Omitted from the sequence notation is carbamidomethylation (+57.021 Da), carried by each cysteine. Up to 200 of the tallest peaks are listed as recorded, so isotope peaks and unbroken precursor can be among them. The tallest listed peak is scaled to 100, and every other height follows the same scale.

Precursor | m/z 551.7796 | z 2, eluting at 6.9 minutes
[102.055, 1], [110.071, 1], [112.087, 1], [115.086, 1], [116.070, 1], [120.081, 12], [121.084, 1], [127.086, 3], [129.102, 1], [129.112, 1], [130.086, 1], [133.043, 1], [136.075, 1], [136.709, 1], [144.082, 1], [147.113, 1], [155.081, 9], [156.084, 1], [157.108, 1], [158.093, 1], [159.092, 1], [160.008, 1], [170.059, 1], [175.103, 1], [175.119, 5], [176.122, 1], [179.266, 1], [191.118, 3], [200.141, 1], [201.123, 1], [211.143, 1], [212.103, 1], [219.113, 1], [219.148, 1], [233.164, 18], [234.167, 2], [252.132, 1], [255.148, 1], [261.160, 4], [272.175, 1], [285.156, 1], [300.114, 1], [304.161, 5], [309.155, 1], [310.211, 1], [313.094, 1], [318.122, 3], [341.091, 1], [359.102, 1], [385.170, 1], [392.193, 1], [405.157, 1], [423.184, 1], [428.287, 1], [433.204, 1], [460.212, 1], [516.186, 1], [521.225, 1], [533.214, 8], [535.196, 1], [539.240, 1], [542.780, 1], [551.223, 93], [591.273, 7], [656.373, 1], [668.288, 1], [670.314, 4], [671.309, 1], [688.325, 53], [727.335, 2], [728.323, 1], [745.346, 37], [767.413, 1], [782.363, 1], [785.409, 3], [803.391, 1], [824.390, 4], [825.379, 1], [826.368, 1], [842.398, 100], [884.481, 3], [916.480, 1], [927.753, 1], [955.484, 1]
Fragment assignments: y8 at 842.398; y6 at 688.325; y7 at 745.346; a2 at 233.164; Imm-F at 120.081; PG internal at 155.081; y5 at 591.273; y1 at 175.119; y2 at 304.161; y6-18 at 670.314; y8-18 at 824.390; b2 at 261.160; PG-28 internal at 127.086; y7-18 at 727.335; a2 isotope at 234.167; y1-17 at 158.093; y9 at 955.484; y8-17 at 825.379; y3 at 433.204; y7-17 at 728.323; PGPG internal at 309.155; Imm-F isotope at 121.084; PG internal isotope at 156.084; GPG internal at 212.103; PGTE internal at 385.170; y1 isotope at 176.122; Imm-R-17 at 112.087; Imm-R at 129.112; PGP internal at 252.132; LP internal at 211.143; y1-18 at 157.108; Imm-E at 102.055
Top candidate: FLPGPGTEER, probability 0.99
Theoretical neutral mass: 1101.5455 Da
Mass error: -0.7 ppm
Bond coverage: 8 of 9
Stretches of unproven order: G6-T7

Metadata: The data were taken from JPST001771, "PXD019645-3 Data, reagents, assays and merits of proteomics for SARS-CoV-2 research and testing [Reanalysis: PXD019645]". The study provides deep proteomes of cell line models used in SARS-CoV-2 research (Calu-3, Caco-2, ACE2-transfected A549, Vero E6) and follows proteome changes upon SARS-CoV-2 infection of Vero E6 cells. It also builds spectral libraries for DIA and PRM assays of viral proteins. Sample details: material: cells. The protease used was trypsin. Which instrument? Orbitrap Fusion Lumos.